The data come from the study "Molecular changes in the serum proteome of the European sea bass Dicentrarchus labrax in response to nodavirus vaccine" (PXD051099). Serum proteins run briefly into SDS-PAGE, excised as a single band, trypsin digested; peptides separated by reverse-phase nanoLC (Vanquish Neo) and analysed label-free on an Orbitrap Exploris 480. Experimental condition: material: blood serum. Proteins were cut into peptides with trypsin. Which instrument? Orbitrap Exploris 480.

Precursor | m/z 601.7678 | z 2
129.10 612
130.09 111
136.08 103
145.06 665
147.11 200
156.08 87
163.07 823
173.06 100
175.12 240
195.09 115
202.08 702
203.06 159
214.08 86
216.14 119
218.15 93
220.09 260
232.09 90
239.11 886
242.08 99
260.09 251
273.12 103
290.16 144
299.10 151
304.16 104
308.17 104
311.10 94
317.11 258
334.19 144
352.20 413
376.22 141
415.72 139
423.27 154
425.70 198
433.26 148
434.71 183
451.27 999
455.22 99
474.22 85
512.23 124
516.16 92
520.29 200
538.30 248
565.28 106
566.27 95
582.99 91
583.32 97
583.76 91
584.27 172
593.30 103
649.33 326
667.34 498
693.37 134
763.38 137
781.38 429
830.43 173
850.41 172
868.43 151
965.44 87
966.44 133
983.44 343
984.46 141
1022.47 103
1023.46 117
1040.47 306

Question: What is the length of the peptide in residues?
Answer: 12 residues in total.

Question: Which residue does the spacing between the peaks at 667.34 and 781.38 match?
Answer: For a gap of 114.04, the match is asparagine (N), with residue mass 114.04.

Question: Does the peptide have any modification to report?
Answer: Modifications to report: none.

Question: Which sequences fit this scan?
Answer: HTIVSENSDGSG
Confidence: 0.99

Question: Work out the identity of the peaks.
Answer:
145.06 y2-H2O
163.07 y2
173.06 internal DG
202.08 y3-H2O
203.06 internal SD
220.09 y3
239.11 b2
242.08 internal SDG-H2O
260.09 internal SDG
317.11 y4-H2O
334.19 b3-H2O
352.20 b3
423.27 a4
425.70 b8-H2O++
433.26 b4-H2O
434.71 b8++
451.27 b4
520.29 b5-H2O
538.30 b5
649.33 b6-H2O
667.34 b6
763.38 b7-H2O
781.38 b7
850.41 b8-H2O
868.43 b8
965.44 b9-H2O
983.44 b9
1040.47 b10